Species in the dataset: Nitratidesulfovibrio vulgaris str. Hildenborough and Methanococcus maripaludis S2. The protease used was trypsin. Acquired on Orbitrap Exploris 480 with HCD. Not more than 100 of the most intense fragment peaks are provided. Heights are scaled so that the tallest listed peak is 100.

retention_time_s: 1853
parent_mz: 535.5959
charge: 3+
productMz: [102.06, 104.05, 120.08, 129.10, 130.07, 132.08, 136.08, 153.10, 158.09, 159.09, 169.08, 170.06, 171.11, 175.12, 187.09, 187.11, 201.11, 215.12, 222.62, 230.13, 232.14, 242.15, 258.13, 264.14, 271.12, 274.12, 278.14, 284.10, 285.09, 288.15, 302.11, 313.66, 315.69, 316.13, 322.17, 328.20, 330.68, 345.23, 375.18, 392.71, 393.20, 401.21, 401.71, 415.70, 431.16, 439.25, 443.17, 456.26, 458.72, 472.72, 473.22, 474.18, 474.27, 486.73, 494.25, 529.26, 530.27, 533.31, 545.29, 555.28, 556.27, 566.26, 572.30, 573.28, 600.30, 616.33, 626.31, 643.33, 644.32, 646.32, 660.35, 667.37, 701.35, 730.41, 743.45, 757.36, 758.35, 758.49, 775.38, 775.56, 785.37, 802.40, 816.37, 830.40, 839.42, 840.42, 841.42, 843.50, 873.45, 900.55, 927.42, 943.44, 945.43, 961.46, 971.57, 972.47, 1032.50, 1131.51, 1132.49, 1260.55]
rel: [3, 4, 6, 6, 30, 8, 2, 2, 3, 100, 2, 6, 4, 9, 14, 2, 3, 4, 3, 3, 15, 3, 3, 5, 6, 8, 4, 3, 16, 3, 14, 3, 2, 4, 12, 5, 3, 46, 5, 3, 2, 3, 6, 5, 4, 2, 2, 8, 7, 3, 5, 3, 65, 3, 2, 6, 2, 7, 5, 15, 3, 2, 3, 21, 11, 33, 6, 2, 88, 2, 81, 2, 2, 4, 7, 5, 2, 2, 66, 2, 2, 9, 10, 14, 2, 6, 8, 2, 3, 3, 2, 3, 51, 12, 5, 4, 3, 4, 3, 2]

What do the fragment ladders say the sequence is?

The precursor ion (m/z 535.5959, charge 3+) has a neutral mass of 1603.766 Da.

y series | from C-terminus | start H2O + H+ (19.018):
y1 175.12: +156.10 = R
y2 232.14: +57.02 = G
y3 345.23: +113.09 = L/I
y4 474.27: +129.04 = E
y5 660.35: +186.08 = W
y6 775.38: +115.03 = D
y7 961.46: +186.08 = W
y8 1032.50: +71.04 = A
Subtracting the last y ion from MH+: 572.27 = an unassigned stretch

The b ladder begins at 1.007 (a proton) and is read from the N-terminus:
b2 288.15: +287.14 = a gap (could be M + R, or T + W, in either order)
b3 375.18: +87.03 = S
b5 573.28: +198.10 = a gap (could be P + T, in either order)
b6 644.32: +71.04 = A
b7 830.40: +186.08 = W
b8 945.43: +115.03 = D
b9 1131.51: +186.08 = W
b10 1260.55: +129.04 = E
The gap from the last b ion to the whole peptide (MH+, less water) is 326.21, which corresponds to an unassigned stretch

Sequence with mass gaps: {287.14}S{198.10}AWDWELGR. Read L as L or I.

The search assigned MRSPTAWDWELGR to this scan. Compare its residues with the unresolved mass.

287.14: MR, 287.142 by calculation
198.10: PT, 198.100 by calculation
Peptide mass: 1603.757 Da (calculated).

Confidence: 0.99
Peak annotations: 175.12 = y1 +R, 232.14 = y2 +G, 345.23 = y3 +L, 474.27 = y4 +E, 660.35 = y5 +W, 330.68 = y5++, 775.38 = y6 +D, 961.46 = y7 +W, 1032.50 = y8 +A, 288.15 = b2 +MR, 375.18 = b3 +S, 573.28 = b5 +PT, 644.32 = b6 +A, 830.40 = b7 +W, 415.70 = b7++, 945.43 = b8 +D, 473.22 = b8++, 1131.51 = b9 +W, 566.26 = b9++, 1260.55 = b10 +E, 158.09 = y1-NH3, 215.12 = y2-NH3, 328.20 = y3-NH3, 456.26 = y4-H2O, 643.33 = y5-NH3, 322.17 = y5-NH3++, 757.36 = y6-H2O, 758.35 = y6-NH3, 472.72 = y7-NH3++, 271.12 = b2-NH3, 555.28 = b5-H2O, 278.14 = b5-H2O++, 626.31 = b6-H2O, 313.66 = b6-H2O++, 927.42 = b8-H2O, 545.29 = a5, 616.33 = a6, 802.40 = a7, 171.11 = internal-LG, 230.13 = internal-AW-CO, 258.13 = internal-AW, 274.12 = internal-WD-CO, 302.11 = internal-WD, 316.13 = internal-WE, 431.16 = internal-DWE, 102.06 = immonium E, 104.05 = immonium M, 159.09 = immonium W